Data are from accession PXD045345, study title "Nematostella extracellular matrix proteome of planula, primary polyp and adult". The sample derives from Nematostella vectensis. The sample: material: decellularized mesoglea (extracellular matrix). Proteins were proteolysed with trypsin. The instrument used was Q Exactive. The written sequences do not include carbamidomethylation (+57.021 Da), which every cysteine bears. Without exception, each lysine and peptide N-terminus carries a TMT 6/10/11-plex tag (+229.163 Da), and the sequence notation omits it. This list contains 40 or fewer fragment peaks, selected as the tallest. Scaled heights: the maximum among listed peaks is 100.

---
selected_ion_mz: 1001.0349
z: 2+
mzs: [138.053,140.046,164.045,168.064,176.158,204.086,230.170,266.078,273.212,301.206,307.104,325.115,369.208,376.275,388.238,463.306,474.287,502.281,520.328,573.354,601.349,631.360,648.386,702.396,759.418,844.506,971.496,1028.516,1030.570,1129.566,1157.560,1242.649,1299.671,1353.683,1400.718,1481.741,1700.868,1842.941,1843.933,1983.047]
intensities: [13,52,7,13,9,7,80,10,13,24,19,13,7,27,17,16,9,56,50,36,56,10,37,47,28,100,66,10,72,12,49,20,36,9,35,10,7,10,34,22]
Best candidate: ASNVTGPDGEPVQGSK
Estimated probability: 99%
Close rivals: n/a
Mods: only the fixed ones; Calculated monoisotopic mass: 2000.0580 Da; Error: -1.4 ppm; Share of listed intensity explained: 81%; Cleavages seen: 13 of 15; Protein: CSD domain-containing protein (NEMVEDRAFT_v1g104083, A7S475); Residues: 71-86; Organism: Nematostella vectensis; Measured neutral mass: 2000.055 Da; Cleavage: one end was not made by the enzyme
Fragment annotation:
844.51 → y6
230.17 → cleaved tag
1030.57 → y8
971.50 → b8
601.35 → b4
502.28 → b3
520.33 → y3
1157.56 → b10
702.40 → b5
648.39 → y4
1299.67 → y11
573.35 → a4
1400.72 → y12
759.42 → b6
376.28 → y1
301.21 → b1
1242.65 → y10
388.24 → b2
463.31 → y2
273.21 → a1
1129.57 → a10
1028.52 → b9
631.36 → y4-NH3
1481.74 → b13
474.29 → a3
1353.68 → b12
1700.87 → y15